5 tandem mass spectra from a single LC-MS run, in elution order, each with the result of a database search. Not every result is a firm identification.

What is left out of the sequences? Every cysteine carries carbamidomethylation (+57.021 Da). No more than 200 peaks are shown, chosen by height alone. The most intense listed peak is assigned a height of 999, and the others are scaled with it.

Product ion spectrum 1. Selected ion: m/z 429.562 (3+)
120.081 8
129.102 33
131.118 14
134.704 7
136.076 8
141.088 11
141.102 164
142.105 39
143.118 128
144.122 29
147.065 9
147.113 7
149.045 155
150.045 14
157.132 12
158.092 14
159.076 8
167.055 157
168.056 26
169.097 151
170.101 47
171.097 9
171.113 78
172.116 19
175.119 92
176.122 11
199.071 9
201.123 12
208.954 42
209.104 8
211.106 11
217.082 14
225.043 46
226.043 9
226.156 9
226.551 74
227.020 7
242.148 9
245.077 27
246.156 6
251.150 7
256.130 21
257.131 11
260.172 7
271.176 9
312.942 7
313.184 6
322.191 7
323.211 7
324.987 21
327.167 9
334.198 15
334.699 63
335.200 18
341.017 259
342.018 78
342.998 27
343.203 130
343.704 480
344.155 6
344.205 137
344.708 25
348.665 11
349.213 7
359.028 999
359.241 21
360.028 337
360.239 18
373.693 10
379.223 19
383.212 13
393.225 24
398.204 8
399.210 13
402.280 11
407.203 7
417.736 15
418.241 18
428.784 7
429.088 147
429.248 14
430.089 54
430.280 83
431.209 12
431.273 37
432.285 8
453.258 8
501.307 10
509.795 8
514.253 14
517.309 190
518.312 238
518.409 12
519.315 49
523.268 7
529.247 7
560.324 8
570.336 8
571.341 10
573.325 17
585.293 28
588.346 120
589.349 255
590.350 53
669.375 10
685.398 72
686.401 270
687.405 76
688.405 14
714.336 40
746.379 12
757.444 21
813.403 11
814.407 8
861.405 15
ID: LQALDGEEAGKR [0.90]
Matched peaks:
175.119,y1
431.273,y4
360.239,y3
861.405,y8
158.092,y1-NH3
746.379,y7
431.209,y8++
176.122,y1 isotope
373.693,y7++
242.148,b2
523.268,y10++
313.184,b3
Apparently also in the isolation window: VAPASAAIR, 2+, precursor 428.26. Ions: b2 171.113, y3 359.241, y4 430.280, y5 517.309, y6 588.346, y7 685.398

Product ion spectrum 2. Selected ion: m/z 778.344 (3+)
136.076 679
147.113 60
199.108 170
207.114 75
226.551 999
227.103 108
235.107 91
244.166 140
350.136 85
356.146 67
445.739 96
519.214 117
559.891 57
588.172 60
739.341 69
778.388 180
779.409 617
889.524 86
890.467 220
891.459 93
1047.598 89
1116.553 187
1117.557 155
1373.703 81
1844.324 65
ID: YADMDETYVEPEPEEYKPK [0.90]
Matched peaks:
136.076,imm. Y
890.467,y7
1116.553,y9
199.108,internal-EP-CO
1117.557,y9 isotope
244.166,y2
519.214,internal-PEEY
227.103,internal-EP
445.739,y7++
235.107,b2
350.136,b3
207.114,a2
356.146,internal-EPE
147.113,y1

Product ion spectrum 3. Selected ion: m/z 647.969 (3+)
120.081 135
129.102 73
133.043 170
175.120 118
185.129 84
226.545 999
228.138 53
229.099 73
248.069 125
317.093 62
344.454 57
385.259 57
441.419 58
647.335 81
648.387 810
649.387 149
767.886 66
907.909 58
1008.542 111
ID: SCCPMINAMANHGILPR [0.60]; else SCCPMLNAMANHGILPR [0.30]
These differ only by I and L, which have the same mass.
Matched peaks for the leading candidate:
133.043,imm. C(cam)
248.069,b2
175.120,y1
1008.542,y9
385.259,y3

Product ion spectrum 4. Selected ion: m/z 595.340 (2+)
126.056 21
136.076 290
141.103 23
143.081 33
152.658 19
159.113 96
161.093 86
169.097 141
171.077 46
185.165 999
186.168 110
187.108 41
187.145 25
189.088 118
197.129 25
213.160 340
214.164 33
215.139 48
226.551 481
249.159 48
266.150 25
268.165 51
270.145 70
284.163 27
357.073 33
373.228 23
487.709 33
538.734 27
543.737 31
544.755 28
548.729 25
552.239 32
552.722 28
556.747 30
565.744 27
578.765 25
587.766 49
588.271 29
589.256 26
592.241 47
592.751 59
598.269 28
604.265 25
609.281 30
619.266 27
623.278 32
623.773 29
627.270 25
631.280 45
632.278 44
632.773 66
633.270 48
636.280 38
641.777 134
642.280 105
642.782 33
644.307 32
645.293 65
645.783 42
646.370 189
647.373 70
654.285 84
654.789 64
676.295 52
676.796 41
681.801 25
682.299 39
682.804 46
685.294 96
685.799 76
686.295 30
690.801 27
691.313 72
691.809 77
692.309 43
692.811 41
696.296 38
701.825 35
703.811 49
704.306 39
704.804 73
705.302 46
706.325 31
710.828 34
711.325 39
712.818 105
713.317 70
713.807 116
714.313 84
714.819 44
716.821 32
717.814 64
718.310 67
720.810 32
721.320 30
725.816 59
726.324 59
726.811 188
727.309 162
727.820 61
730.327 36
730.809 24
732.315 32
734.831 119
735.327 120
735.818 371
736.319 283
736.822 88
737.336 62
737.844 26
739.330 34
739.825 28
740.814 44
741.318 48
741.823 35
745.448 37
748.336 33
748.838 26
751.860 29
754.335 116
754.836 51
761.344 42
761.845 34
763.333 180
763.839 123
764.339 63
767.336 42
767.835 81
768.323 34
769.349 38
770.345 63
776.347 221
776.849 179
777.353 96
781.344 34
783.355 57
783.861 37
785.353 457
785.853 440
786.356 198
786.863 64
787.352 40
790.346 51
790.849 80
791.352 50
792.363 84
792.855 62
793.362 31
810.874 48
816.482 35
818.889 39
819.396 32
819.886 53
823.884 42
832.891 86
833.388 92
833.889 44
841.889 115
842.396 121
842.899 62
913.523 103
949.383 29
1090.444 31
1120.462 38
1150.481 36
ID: LYPAVPFNIR [0.90]
Matched peaks:
136.076,imm. Y
646.370,y5
913.523,y8
647.373,y5 isotope
249.159,a2
745.448,y6
816.482,y7
373.228,y6++

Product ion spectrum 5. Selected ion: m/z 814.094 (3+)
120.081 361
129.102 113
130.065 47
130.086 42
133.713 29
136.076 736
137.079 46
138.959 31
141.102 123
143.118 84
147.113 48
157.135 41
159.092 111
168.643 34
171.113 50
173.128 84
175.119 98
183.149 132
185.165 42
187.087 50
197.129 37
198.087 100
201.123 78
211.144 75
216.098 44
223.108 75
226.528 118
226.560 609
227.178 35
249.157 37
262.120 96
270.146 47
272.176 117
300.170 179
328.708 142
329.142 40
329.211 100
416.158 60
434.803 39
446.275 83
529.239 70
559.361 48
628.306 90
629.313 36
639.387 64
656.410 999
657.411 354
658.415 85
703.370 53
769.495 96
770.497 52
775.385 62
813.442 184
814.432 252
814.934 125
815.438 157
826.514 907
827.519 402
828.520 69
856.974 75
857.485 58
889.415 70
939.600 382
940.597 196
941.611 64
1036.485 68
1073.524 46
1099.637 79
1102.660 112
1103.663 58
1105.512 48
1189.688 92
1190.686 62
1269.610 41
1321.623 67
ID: LWNDVFNFSQSYIGIPLGTIR [0.99]
Matched peaks:
656.410,y6
826.514,y8
136.076,imm. Y
827.519,y8 isotope
939.600,y9
120.081,imm. F
657.411,y6 isotope
940.597,y9 isotope
300.170,b2
328.708,y6++
183.149,internal-IP-CO
272.176,a2
1102.660,y10
159.092,imm. W
198.087,internal-SQ-H2O
329.211,y6++ isotope
175.119,y1
262.120,internal-FN
769.495,y7
1189.688,y11
628.306,b5
658.415,y6 2nd isotope
143.118,internal-IG-CO
446.275,y4
211.144,internal-IP
889.415,b7
529.239,b4
828.520,y8 2nd isotope
1036.485,b8
639.387,y6-NH3
775.385,b6
1190.686,y11 isotope
416.158,internal-WND
1103.663,y10 isotope
770.497,y7 isotope
171.113,internal-IG
559.361,y5
1105.512,b9-H2O
137.079,imm. Y isotope
216.098,internal-SQ
629.313,b5 isotope

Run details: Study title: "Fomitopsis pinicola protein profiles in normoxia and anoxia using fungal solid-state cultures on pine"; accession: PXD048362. Species: Fomitopsis pinicola. Proteins run briefly into SDS-PAGE, excised as a single band, trypsin digested; peptides analysed by LC-MS/MS on an Orbitrap (Q-Exactive HF / Exploris 480). Proteolysis was carried out with trypsin. Spectrometer: Orbitrap Exploris 480.